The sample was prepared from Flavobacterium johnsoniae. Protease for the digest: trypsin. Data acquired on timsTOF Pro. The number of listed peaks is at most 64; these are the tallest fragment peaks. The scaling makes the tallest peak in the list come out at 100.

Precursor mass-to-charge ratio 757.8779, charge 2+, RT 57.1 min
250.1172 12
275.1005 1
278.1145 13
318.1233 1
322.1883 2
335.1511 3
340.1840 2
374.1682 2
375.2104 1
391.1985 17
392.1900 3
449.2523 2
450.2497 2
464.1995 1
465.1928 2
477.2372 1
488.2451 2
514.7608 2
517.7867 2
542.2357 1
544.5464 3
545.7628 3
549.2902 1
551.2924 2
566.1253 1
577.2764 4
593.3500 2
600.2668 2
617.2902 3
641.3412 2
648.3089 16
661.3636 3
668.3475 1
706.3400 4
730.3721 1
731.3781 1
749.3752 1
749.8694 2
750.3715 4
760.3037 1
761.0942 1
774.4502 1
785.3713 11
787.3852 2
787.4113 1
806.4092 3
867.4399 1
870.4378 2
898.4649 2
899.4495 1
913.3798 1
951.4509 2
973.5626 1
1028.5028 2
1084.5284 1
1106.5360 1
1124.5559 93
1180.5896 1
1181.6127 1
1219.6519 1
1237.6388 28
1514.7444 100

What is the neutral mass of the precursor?
1513.741 Da, the result of (m/z minus 1.00728) times 2.

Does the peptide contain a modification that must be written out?
Affirmative: carbamidomethylation on C11.

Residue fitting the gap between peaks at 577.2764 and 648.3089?
The peaks are 71.0325 apart, matching alanine (A) with residue mass 71.0371.

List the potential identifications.
#1 NYLPELHAIEC[Carbamidomethyl]R (99%)

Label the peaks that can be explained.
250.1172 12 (a_2)
275.1005 1 (none)
278.1145 13 (b_2)
318.1233 1 (y_2-NH3)
322.1883 2 (internal LHA)
335.1511 3 (y_2)
340.1840 2 (none)
374.1682 2 (b_3-NH3)
375.2104 1 (none)
391.1985 17 (b_3)
392.1900 3 (none)
449.2523 2 (none)
450.2497 2 (none)
464.1995 1 (y_3)
465.1928 2 (none)
477.2372 1 (none)
488.2451 2 (b_4)
514.7608 2 (none)
517.7867 2 (none)
542.2357 1 (none)
544.5464 3 (none)
545.7628 3 (none)
549.2902 1 (none)
551.2924 2 (none)
566.1253 1 (none)
577.2764 4 (y_4)
593.3500 2 (none)
600.2668 2 (b_5-NH3)
617.2902 3 (b_5)
641.3412 2 (none)
648.3089 16 (y_5)
661.3636 3 (internal PELHAI)
668.3475 1 (none)
706.3400 4 (none)
730.3721 1 (b_6)
731.3781 1 (none)
749.3752 1 (precursor-NH3++)
749.8694 2 (none)
750.3715 4 (none)
760.3037 1 (none)
761.0942 1 (none)
774.4502 1 (none)
785.3713 11 (y_6)
787.3852 2 (none)
787.4113 1 (none)
806.4092 3 (none)
867.4399 1 (b_7)
870.4378 2 (none)
898.4649 2 (y_7)
899.4495 1 (none)
913.3798 1 (none)
951.4509 2 (none)
973.5626 1 (none)
1028.5028 2 (none)
1084.5284 1 (none)
1106.5360 1 (y_9-H2O)
1124.5559 93 (y_9)
1180.5896 1 (b_10)
1181.6127 1 (none)
1219.6519 1 (none)
1237.6388 28 (y_10)
1514.7444 100 (precursor)